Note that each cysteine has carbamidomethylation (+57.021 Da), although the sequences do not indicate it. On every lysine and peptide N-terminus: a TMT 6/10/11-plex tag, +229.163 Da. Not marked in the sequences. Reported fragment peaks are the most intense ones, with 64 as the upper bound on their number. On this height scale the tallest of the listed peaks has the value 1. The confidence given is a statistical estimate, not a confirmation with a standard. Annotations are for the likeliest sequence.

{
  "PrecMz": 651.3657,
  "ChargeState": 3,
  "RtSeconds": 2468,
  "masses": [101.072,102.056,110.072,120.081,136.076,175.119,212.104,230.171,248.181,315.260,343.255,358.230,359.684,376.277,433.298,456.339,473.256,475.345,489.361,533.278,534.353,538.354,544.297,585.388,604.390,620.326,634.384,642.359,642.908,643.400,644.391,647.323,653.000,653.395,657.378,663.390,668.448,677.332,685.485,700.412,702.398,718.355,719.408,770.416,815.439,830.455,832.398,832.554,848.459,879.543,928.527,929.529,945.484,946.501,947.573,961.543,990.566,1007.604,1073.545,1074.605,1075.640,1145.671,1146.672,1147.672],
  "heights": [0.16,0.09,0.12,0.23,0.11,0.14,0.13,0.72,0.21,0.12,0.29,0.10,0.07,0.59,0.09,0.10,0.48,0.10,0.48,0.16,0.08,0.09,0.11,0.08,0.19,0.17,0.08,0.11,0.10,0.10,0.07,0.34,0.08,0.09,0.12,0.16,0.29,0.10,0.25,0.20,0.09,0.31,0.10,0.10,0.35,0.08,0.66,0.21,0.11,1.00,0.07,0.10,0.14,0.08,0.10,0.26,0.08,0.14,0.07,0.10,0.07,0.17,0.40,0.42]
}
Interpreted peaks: Imm-Q (101.072) | Imm-E (102.056) | y1 (175.119) | whole tag (230.171) | b3 (533.278) | b4 (647.323) | y12++ (653.395) | y6 (668.448) | b5 (718.355) | b6 (832.398) | y8 (879.543) | b7 (945.484) | y9-NH3 (990.566) | y9 (1007.604) | b8 (1073.545)
Proposed sequence: SSENANIQPNPGLILR (prob. 0.99)
Error: +3.2 ppm | Explained intensity: 35% | Bonds covered: 8 of 15 | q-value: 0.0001 | Measured neutral mass: 1951.075 Da

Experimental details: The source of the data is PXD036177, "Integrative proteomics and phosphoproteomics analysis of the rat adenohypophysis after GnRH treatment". Organism: Rattus norvegicus. Sample details: material: adenohypophysis; multiplexed conditions: negative control and GnRH (gonadorelin) treated. Protease used: trypsin. Instrument used: Q Exactive HF. Fragmentation used: HCD.